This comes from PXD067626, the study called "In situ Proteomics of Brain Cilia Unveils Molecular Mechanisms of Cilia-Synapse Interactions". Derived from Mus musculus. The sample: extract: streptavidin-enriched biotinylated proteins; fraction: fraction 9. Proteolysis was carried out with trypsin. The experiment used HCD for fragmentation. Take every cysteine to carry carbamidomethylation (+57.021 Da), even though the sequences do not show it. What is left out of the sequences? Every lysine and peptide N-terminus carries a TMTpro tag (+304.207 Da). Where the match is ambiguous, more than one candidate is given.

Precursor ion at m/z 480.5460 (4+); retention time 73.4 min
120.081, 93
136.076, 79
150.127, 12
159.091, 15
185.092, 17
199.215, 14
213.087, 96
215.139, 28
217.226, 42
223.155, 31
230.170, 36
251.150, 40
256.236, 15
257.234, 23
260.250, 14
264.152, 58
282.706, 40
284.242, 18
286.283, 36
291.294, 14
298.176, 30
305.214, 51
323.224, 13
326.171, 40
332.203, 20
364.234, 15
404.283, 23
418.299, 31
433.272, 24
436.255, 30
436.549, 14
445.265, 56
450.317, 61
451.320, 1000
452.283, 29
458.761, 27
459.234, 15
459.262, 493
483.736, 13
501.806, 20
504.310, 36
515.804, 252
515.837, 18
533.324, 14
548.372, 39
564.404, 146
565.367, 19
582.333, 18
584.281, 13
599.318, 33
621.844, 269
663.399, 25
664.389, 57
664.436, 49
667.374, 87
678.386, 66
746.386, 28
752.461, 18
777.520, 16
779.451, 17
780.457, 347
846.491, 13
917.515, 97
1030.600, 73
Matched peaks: imm(Y) at 136.08, PD-CO internal at 185.09, PD internal at 213.09, LH-CO internal at 223.16, LH internal at 251.15, y2++ at 282.71, whole tag at 305.21, IPD internal at 326.17, LHI internal at 364.23, b1 at 433.27, y1 at 451.32, b5++ at 459.26, b2 at 504.31, b6++ at 515.80, y2 at 564.40, b8++ at 621.84, b3 at 667.37, b9++ at 678.39, a4 at 752.46, b4 at 780.46, b5 at 917.52, b6 at 1030.60
Best hit: QAYLHIPDIIK
Certainty: 99%
Calculated monoisotopic mass: 1918.1537 Da | Precursor error: +0.6 ppm | Bonds covered: 9 of 10 | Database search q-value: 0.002 | Precursor neutral mass: 1918.155 Da